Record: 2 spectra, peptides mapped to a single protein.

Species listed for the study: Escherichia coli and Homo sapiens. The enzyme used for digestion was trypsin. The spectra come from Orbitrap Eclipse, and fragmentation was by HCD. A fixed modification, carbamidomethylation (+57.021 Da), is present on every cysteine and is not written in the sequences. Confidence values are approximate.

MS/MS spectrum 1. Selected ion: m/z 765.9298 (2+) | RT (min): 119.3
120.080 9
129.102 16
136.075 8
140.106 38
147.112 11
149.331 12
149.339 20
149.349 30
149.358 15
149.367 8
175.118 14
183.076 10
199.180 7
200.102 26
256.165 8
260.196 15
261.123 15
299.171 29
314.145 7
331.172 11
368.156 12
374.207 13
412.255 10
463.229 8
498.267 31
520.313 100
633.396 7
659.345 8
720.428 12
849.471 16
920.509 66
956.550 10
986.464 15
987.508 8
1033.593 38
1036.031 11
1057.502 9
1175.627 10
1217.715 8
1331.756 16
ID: AQNK[Propionyl]IAESIPYLK
Match confidence: 0.90
Peak identities:
120.080 9 ?
129.102 16 y1-H2O
136.075 8 Y immonium
140.106 38 ?
147.112 11 y1
149.331 12 ?
149.339 20 ?
149.349 30 ?
149.358 15 ?
149.367 8 ?
175.118 14 ?
183.076 10 b2-NH3
199.180 7 ?
200.102 26 b2
256.165 8 ?
260.196 15 y2
261.123 15 int. PY
299.171 29 int. NK[Propionyl]
314.145 7 b3
331.172 11 ?
368.156 12 ?
374.207 13 int. IPY
412.255 10 int. NK[Propionyl]I
463.229 8 ?
498.267 31 b4
520.313 100 y4
633.396 7 y5
659.345 8 ?
720.428 12 y6
849.471 16 y7
920.509 66 y8
956.550 10 ?
986.464 15 ?
987.508 8 ?
1033.593 38 y9
1036.031 11 ?
1057.502 9 ?
1175.627 10 ?
1217.715 8 y10
1331.756 16 y11

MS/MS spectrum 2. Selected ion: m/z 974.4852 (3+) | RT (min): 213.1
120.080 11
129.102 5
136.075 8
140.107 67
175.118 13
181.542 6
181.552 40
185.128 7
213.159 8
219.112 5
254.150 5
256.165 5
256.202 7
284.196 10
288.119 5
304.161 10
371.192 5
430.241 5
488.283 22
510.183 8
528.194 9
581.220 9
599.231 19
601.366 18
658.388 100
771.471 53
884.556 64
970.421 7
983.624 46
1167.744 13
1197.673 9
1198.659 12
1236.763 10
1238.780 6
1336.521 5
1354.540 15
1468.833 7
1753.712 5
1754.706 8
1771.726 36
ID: LGIYDADGDGDFDVDDAK[Propionyl]VLLGLK[Propionyl]ER
Match confidence: 0.90
Peak identities:
120.080 11 F immonium
129.102 5 ?
136.075 8 Y immonium
140.107 67 ?
175.118 13 y1
181.542 6 ?
181.552 40 ?
185.128 7 ?
213.159 8 int. VL
219.112 5 ?
254.150 5 ?
256.165 5 int. AK[Propionyl]
256.202 7 a3
284.196 10 b3
288.119 5 ?
304.161 10 y2
371.192 5 int. DAK[Propionyl]
430.241 5 ?
488.283 22 y3
510.183 8 ?
528.194 9 ?
581.220 9 ?
599.231 19 ?
601.366 18 y4
658.388 100 y5
771.471 53 y6
884.556 64 y7
970.421 7 ?
983.624 46 y8
1167.744 13 y9
1197.673 9 ?
1198.659 12 ?
1236.763 10 ?
1238.780 6 y10
1336.521 5 b13-H2O
1354.540 15 b13
1468.833 7 y12
1753.712 5 ?
1754.706 8 b17
1771.726 36 ?

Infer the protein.
Aspartyl/asparaginyl beta-hydroxylase (ASPH, Q12797, Homo sapiens).

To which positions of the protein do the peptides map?
LGIYDADGDGDFDVDDAKVLLGLKER (87-112), AQNKIAESIPYLK (500-512).

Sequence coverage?
The covered part amounts to 39 of 758 residues (5%).